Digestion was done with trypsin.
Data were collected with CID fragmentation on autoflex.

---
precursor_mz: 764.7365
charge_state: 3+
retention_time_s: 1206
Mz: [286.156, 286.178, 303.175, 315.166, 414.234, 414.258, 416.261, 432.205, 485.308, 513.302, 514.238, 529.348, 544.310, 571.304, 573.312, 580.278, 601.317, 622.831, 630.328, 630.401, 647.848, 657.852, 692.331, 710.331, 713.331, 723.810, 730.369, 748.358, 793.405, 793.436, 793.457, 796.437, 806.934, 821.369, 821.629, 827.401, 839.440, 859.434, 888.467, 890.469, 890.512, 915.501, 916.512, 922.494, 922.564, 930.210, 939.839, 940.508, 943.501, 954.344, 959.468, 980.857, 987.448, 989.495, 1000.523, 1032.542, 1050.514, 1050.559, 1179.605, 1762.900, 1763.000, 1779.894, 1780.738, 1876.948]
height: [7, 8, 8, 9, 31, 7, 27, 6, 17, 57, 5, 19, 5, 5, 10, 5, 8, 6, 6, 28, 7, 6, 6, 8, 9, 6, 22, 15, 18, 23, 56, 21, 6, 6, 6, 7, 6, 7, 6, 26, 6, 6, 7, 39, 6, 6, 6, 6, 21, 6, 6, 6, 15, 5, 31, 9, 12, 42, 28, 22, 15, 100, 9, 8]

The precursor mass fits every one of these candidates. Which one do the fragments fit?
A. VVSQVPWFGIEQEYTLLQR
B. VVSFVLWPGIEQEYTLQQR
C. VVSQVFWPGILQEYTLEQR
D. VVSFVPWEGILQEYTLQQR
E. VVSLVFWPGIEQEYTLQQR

A
Count of matched b and y ions: 17 for A, 3 for B, 9 for C, 3 for D and 3 for E.

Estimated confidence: high
What each peak is: 286.156 = y2-NH3, 286.178 = b3, 303.175 = y2, 315.166 = int(VSQ), 414.234 = b4, 416.261 = y3, 485.308 = a5, 513.302 = b5, 529.348 = y4, 601.317 = int(PWFGI), 630.401 = y5, 793.457 = y6, 796.437 = b7, 890.469 = y14 2+, 922.494 = y7, 943.501 = b8, 1000.523 = b9, 1032.542 = y8-H2O, 1050.559 = y8, 1179.605 = y9, 1762.900 = y14-NH3, 1779.894 = y14, 1876.948 = b16